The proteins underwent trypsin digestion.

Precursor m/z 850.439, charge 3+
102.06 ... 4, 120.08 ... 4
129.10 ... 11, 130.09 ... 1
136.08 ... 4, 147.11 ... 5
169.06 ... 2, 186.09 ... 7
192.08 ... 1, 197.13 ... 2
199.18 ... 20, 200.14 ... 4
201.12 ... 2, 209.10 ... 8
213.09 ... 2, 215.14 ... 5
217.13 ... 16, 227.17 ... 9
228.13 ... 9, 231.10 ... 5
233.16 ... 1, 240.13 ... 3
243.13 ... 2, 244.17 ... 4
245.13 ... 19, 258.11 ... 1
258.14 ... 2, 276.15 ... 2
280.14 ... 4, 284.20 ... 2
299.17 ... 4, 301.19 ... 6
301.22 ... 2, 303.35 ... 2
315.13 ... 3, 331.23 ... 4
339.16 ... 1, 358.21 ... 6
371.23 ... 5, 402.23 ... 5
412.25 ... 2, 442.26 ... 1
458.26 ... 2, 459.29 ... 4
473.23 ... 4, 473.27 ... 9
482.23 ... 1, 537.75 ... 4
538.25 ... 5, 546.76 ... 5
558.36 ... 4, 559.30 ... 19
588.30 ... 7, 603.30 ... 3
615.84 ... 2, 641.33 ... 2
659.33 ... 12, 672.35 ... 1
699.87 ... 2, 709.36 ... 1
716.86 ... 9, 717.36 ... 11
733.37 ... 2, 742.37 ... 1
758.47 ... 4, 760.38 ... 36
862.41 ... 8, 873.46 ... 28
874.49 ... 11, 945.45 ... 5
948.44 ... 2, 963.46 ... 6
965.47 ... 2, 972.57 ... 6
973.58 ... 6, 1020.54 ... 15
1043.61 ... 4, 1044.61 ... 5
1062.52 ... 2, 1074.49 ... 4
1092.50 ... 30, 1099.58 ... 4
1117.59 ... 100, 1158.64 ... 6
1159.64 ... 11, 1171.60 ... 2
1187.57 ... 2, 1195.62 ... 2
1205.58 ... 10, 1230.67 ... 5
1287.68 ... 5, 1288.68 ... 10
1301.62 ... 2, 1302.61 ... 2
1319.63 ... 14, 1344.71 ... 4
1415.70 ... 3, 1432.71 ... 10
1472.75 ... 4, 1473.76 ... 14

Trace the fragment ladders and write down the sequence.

With m/z 850.439 and charge 3+, the precursor has a neutral mass of 2548.295 Da.

y ladder as read from the C-terminus, with water plus a proton (19.018) as the base:
y1 147.11: +128.09 = K
y2 244.17: +97.06 = P
y3 301.19: +57.02 = G
y4 402.23: +101.04 = T
y5 473.27: +71.04 = A
y6 588.30: +115.03 = D
y7 659.33: +71.03 = A
y8 760.38: +101.05 = T
y9 873.46: +113.08 = L/I
y10 1020.54: +147.08 = F
y11 1117.59: +97.05 = P
y12 1230.67: +113.08 = L/I
y13 1344.71: +114.04 = N
Intact peptide (MH+) less the final y ion: 1204.59 = unidentified residues

Reading from the N-terminal end, the b series starts at a proton (1.007):
b2 258.14: +257.13 = a mass that would fit A + W, or E + K, or R + T
b3 371.23: +113.09 = L/I
b4 458.26: +87.03 = S
b ion 733.37: +275.11 = a mass that would fit F + Q, or M(+15.99) + Q
b ion 862.41: +129.04 = E
b ion 963.46: +101.05 = T
b ion 1092.50: +129.04 = E
b ion 1205.58: +113.08 = L/I
b ion 1319.63: +114.05 = N
b ion 1432.71: +113.08 = L/I

What the steps support is [257.13]LS[275.11]ETELNLPFLTADATGPK; they leave the rest open. L = Leu or Ile.

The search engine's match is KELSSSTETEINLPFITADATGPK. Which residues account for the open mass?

257.13: KE, 257.138 by calculation
275.11: SST, 275.112 by calculation
Total: 2548.291 Da calculated, 2548.295 Da from the precursor.

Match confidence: very high
Annotated peaks: y11 1117.59; y8 760.38; b10 1092.50; y9 873.46; internal PF 245.13; y11^2 559.30; internal PF-28 217.13; y10 1020.54; b12 1319.63; y7 659.33; y1-18 129.10; b13^2 iso1 717.36; b11 1205.58; b13 1432.71; y5 473.27; y5-18^2 228.13; b13^2 716.86; b8 862.41; y6 588.30; b9 963.46; internal LPF 358.21; y3 301.19; y1 147.11; y4 402.23; internal TE 231.10; b3 371.23; b10-18^2 iso1 538.25; y12 1230.67; b10^2 546.76; internal IT 215.14; b9-18 945.45; y13 1344.71; y11-18 1099.58; b9-18^2 473.23; b10-18^2 537.75; y2 244.17; Imm-F 120.08; b10-18 1074.49; Imm-E 102.06; b2-18 240.13; b11^2 603.30; b7 733.37; y12^2 615.84; b4 458.26; internal IT-18 197.13; b2 258.14; internal LS 201.12; internal EL 243.13; b11-18 1187.57; b12-17 1302.61; internal TE-18 213.09; b12-18 1301.62; b9^2 482.23; y1-17 130.09; internal ADA 258.11; y8-18 742.37
Likely co-fragmented peptide: IIGQDEAVDTVVQAIK, charge 2, m/z 849.97; its peaks: b2 227.17; b3 284.20; y3 331.23; b4 412.25; y4 459.29; y5 558.36; y7 758.47; y9 972.57; y10 1043.61; y12 1287.68; y14 1472.75